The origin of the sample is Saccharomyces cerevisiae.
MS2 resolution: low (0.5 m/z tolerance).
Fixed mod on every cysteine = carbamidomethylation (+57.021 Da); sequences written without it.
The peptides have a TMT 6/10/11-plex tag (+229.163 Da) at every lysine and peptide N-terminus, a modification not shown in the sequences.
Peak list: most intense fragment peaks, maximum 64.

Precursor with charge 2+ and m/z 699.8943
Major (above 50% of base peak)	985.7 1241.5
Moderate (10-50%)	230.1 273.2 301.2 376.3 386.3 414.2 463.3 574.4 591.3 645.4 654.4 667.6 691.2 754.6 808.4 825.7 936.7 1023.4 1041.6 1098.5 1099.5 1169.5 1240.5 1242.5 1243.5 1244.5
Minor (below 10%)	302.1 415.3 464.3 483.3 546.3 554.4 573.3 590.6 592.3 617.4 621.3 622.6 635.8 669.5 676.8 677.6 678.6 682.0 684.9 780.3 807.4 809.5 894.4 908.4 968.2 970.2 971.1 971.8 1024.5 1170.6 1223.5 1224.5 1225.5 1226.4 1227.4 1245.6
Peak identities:
376.3	y1
463.3	y2
591.3	y3
754.6	y4
825.7	y5
985.7	y6
1098.5	y7
301.2	b1
414.2	b2
574.4	b3
645.4	b4
808.4	b5
936.7	b6
1023.4	b7
573.3	y3-H2O
807.4	y5-H2O
273.2	a1
386.3	a2
546.3	a3
617.4	a4
691.2	prec-H2O++
415.3	b2 isotope
464.3	y2 isotope
592.3	y3 isotope
809.5	b5 isotope
1024.5	b7 isotope
1099.5	y7 isotope
What it could be:
1) AICAYQSK (confident)
Mods: only the fixed ones
Calculated monoisotopic mass: 1397.7743 Da
Backbone bonds with an ion: 7 of 7
Source protein: U3 small nucleolar RNA-associated protein 4 (UTP4, Q06679)
Protein positions: 335-342
Stretches of unproven order: none